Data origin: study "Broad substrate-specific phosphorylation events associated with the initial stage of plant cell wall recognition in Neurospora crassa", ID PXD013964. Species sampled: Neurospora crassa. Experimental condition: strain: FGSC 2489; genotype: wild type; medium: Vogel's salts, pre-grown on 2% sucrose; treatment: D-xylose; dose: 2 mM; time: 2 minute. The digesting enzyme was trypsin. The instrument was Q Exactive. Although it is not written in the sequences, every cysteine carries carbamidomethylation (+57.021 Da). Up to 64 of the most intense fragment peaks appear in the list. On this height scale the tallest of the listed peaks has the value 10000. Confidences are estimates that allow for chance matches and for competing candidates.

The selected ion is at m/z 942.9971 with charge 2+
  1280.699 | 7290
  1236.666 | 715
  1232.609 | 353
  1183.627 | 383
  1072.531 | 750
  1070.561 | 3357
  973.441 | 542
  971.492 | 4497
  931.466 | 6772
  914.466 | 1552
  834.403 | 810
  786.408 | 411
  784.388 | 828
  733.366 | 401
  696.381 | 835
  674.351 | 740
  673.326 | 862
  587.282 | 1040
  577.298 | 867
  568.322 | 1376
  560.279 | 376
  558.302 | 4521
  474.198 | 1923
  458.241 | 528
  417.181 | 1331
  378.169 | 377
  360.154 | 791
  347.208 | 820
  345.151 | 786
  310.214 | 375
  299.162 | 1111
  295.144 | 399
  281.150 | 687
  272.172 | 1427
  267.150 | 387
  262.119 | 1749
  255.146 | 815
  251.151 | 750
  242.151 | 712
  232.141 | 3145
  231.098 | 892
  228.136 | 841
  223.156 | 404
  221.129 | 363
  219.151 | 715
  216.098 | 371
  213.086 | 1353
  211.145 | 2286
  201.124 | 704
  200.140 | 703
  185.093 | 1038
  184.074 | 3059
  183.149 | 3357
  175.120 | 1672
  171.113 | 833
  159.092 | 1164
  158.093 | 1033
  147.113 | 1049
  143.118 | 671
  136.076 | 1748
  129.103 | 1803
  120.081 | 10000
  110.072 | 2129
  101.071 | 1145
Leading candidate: ETFGGLPIVGGALDQGTPR
Confidence in the match: 0.99
Mods: none; Chemical formula: C83H133N23O27; Matched intensity: 59%; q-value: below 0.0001; From protein: Uncharacterized protein (NCU07112, Q7S663); Location: 408-426; Measured neutral mass: 1883.980 Da; Order taken from the database: E1-T2, G4-L6, G11-A12, Q15-T17
Fragment ions:
  1280.699 | 7290 y13
  1236.666 | 715 ?
  1232.609 | 353 ?
  1183.627 | 383 y12
  1072.531 | 750 ?
  1070.561 | 3357 y11
  973.441 | 542 ?
  971.492 | 4497 y10
  931.466 | 6772 ?
  914.466 | 1552 y9
  834.403 | 810 ?
  786.408 | 411 y7
  784.388 | 828 ?
  733.366 | 401 ?
  696.381 | 835 ?
  674.351 | 740 ?
  673.326 | 862 y6
  587.282 | 1040 b6-H2O
  577.298 | 867 ?
  568.322 | 1376 ?
  560.279 | 376 ?
  558.302 | 4521 y5
  474.198 | 1923 b5-H2O
  458.241 | 528 ?
  417.181 | 1331 b4-H2O
  378.169 | 377 b3
  360.154 | 791 b3-H2O
  347.208 | 820 ?
  345.151 | 786 ?
  310.214 | 375 internal-PIV
  299.162 | 1111 ?
  295.144 | 399 ?
  281.150 | 687 ?
  272.172 | 1427 y2
  267.150 | 387 ?
  262.119 | 1749 internal-FGG
  255.146 | 815 y2-NH3
  251.151 | 750 ?
  242.151 | 712 internal-GAL
  232.141 | 3145 ?
  231.098 | 892 b2
  228.136 | 841 internal-GGL
  223.156 | 404 ?
  221.129 | 363 ?
  219.151 | 715 ?
  216.098 | 371 ?
  213.086 | 1353 b2-H2O
  211.145 | 2286 internal-LP
  201.124 | 704 ?
  200.140 | 703 ?
  185.093 | 1038 ?
  184.074 | 3059 ?
  183.149 | 3357 internal-LP-CO
  175.120 | 1672 y1
  171.113 | 833 internal-GL
  159.092 | 1164 ?
  158.093 | 1033 y1-NH3
  147.113 | 1049 ?
  143.118 | 671 internal-GL-CO
  136.076 | 1748 ?
  129.103 | 1803 ?
  120.081 | 10000 F immonium
  110.072 | 2129 ?
  101.071 | 1145 Q immonium